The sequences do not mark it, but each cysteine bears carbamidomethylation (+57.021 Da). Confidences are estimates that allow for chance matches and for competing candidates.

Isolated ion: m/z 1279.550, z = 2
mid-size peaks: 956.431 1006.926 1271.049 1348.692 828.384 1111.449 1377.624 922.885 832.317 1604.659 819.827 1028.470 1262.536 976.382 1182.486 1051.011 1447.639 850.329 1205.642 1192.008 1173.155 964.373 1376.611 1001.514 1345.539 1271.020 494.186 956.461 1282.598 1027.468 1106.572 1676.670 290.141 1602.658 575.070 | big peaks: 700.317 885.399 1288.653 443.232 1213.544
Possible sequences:
1) W(diox)VDGSSWNFAYWAAGQPCPGGGR | toss-up, 45%
2) WVDGSSW(diox)NFAYWAAGQPCPGGGR | toss-up, 40%
Protein match: Bone marrow proteoglycan (Prg2, Q61878); Neutral mass: 2557.085 Da
Peak annotations, assuming the first:
y5 443.232
y7 700.317
y8 828.384
y9 885.399
y10 956.431
y11 1027.468
y12 1213.544
y13 1376.611
y14 1447.639
b7 850.329
b8 964.373
b9 1111.449
b10 1182.486
b11 1345.539
b13 1602.658
b7-H2O 832.317
p-NH3 2+ 1271.049
y13 13C 1377.624

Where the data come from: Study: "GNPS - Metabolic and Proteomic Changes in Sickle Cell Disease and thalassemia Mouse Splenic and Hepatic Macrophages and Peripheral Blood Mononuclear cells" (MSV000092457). organism=Mus musculus. Conditions of this sample: material: spleen macrophages; health: beta-thalassemia; genotype: Hbbth3/+ (heterozygous beta1/beta2 globin deletion). Cleaved with trypsin. The instrument in this experiment was timsTOF Pro 2.